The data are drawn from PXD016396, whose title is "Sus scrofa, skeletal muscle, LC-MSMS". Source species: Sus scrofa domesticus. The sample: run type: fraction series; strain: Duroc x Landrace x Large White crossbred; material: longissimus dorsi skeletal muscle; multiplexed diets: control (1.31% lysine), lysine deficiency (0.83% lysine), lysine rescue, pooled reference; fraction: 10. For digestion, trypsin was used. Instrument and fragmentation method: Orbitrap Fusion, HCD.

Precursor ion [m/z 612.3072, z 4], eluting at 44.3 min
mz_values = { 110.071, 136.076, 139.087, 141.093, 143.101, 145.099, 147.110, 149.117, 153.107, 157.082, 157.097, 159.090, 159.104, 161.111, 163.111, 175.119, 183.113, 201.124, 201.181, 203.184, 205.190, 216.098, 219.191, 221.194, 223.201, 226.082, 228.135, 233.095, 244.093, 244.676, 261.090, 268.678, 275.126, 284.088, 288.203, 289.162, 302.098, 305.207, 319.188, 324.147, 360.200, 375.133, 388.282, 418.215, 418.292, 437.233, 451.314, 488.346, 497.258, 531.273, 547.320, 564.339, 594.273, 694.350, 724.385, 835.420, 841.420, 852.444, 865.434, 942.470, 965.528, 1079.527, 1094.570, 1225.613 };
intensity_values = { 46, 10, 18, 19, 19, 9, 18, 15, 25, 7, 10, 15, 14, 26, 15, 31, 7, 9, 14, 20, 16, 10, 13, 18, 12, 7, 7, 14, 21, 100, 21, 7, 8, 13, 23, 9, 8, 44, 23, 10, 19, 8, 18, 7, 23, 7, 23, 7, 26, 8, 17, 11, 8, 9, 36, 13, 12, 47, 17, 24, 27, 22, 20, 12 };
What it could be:
1. (+304.21)-KMEGDLNEMEIQLNHANR (uncertain, 50%)
2. K(+304.21)MEGDLNEMEIQLNHANR (uncertain, 45%)
Measured neutral mass: 2445.200 Da
Marked peaks (first sequence):
175.12: y1
289.16: y2
360.20: y3
497.26: y4
724.39: y6
852.44: y7
965.53: y8
1094.57: y9
1225.61: y10
865.43: b5
1079.53: b16++
594.27: y5-NH3
835.42: y7-NH3
418.22: y7-NH3++
547.32: b2-NH3
284.09: internal EGD-H2O
302.10: internal EGD
375.13: internal NEM
110.07: imm. H